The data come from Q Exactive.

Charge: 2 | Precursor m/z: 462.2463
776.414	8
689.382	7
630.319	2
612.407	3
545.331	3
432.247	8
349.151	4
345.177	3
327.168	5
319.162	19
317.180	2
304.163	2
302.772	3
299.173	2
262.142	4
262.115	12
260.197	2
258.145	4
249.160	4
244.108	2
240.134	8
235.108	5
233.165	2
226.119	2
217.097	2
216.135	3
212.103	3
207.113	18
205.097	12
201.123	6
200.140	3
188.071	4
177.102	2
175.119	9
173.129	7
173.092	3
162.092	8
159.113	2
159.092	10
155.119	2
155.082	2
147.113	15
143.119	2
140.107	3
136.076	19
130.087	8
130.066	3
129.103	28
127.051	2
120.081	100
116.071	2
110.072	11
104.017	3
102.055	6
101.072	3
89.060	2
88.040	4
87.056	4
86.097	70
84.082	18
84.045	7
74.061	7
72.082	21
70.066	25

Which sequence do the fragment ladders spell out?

Precursor m/z 462.2463 at 2+ works out to 922.478 Da neutral mass.

y ladder, starting at 19.018 for water plus a proton, read from the C-terminus:
y1 147.113: +128.095 = K
y2 262.142: +115.029 = tentatively D
y3 319.162: +57.020 = G
y4 432.247: +113.085 = L/I
y5 545.331: +113.084 = L/I
y7 689.382: +144.051 = a gap that may be G + S (this step gives no order)
y8 776.414: +87.032 = S
From the last y ion up to MH+: 147.07 = F

Sequence with mass gaps: FS[144.051]LLG[115.029]K. L is written for L/I.

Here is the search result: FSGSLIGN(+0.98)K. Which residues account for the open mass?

GS accounts for the 144.051 gap (calc. 144.053).
N(+0.98) accounts for the 115.029 gap (calc. 115.027).
The peptide's calculated mass is 922.476 Da.

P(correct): 99%
Peak labels: {"120.081": "imm F", "86.097": "imm L/I", "129.103": "y1-18", "319.162": "y3", "207.113": "a2", "84.082": "imm K-17", "147.113": "y1", "432.247": "y4", "240.134": "internal-GSL-18", "776.414": "y8", "130.087": "y1-17", "173.129": "internal-SL-28", "689.382": "y7", "201.123": "internal-SL", "235.108": "b2", "258.145": "internal-GSL", "262.142": "y2", "345.177": "internal-SGSL", "545.331": "y5", "217.097": "b2-18"}